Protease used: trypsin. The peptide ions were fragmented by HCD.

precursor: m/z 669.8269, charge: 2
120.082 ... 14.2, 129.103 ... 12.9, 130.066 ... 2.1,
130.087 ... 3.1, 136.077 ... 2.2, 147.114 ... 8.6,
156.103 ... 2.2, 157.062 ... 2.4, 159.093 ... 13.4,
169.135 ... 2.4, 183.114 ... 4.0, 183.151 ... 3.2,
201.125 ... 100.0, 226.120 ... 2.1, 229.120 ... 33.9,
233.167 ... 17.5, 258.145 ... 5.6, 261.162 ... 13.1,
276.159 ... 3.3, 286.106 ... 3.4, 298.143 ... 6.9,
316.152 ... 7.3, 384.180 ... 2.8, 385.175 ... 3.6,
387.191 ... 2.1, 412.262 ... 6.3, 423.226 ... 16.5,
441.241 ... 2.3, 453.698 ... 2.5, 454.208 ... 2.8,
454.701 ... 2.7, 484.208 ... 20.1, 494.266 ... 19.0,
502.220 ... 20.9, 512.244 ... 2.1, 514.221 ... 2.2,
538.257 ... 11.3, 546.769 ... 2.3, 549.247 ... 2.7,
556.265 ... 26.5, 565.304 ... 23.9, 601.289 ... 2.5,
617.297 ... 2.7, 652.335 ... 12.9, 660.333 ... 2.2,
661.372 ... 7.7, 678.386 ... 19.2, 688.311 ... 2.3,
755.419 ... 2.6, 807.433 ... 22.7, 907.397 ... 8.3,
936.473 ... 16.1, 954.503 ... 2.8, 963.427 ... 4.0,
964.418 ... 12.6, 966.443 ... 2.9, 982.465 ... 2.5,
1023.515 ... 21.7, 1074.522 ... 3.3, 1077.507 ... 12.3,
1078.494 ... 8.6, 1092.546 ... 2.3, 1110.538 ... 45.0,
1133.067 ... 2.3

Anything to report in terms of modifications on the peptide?
Yes, this peptide carries deamidation on Q11.

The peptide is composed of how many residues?
12 residues in total.

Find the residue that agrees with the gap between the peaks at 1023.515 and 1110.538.
The interval measures 87.023 and matches serine (S), residue mass 87.032.

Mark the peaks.
147.114	y1 +K
276.159	y2 +Q[Deamidated]
423.226	y3 +F
494.266	y4 +A
565.304	y5 +A
678.386	y6 +L
807.433	y7 +E
936.473	y8 +E
1023.515	y9 +S
1110.538	y10 +S
229.120	b2 +DL
316.152	b3 +S
129.103	y1-H2O
130.087	y1-NH3
258.145	y2-H2O
1092.546	y10-H2O
546.769	y10-H2O++
298.143	b3-H2O
385.175	b4-H2O
514.221	b5-H2O
201.125	a2
120.082	imm. F

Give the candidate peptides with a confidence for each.
#1 DLSSEELAAFQ[Deamidated]K [0.99]

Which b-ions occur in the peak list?
b2 and b3.

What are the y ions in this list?
y1, y2, y3, y4, y5, y6, y7, y8, y9 and y10.